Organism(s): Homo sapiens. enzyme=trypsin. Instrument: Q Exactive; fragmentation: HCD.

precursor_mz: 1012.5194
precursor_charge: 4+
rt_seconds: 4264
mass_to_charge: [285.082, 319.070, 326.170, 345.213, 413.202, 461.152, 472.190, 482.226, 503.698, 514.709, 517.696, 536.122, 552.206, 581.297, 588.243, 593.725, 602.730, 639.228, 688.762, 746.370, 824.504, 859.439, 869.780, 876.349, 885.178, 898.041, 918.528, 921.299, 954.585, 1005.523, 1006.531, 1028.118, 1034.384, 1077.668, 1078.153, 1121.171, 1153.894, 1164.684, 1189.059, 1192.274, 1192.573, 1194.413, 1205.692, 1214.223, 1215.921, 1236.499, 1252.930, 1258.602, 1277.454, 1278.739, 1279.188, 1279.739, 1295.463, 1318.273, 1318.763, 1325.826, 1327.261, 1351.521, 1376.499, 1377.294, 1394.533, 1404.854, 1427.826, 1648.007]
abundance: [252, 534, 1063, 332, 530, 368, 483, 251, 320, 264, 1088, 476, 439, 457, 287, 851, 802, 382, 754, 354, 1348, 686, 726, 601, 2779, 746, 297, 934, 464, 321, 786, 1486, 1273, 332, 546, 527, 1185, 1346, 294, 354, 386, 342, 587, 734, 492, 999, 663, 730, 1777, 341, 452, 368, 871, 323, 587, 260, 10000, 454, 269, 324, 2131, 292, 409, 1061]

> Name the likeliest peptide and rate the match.
(+43.01)-DC(+57.02)GC(+57.02)KPC(+57.02)IC(+57.02)TVPEVSSVFIFPPKPKDVLTITLTPK
Confidence in the match: good, 85%
Next best: other (speculative, 15%)

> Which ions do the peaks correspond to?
[(345.213, "y3"), (1648.007, "y15"), (824.504, "y15^2"), (898.041, "y16^2"), (954.585, "y17^2"), (1028.118, "y18^2"), (1121.171, "y20^2"), (1164.684, "y21^2"), (1214.223, "y22^2"), (1278.739, "y23^2"), (1327.261, "y24^2"), (885.178, "y24^3"), (319.070, "b2"), (536.122, "b4"), (921.299, "b7"), (461.152, "b7^2"), (1034.384, "b8"), (517.696, "b8^2"), (1194.413, "b9"), (1295.463, "b10"), (1394.533, "b11"), (1205.692, "y22-NH3^2"), (1318.763, "y24-NH3^2"), (1277.454, "b10-H2O"), (639.228, "b10-H2O^2"), (688.762, "b11-H2O^2"), (326.170, "internal VPE"), (413.202, "internal PEVS")]

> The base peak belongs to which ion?
Peak m/z 1327.261 -> y24^2: the last 24 residues (PEVSSVFIFPPKPKDVLTITLTPK), charge 2+.

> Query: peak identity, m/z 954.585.
Identity of m/z 954.585: y17^2 - the last 17 residues (IFPPKPKDVLTITLTPK), charge 2+.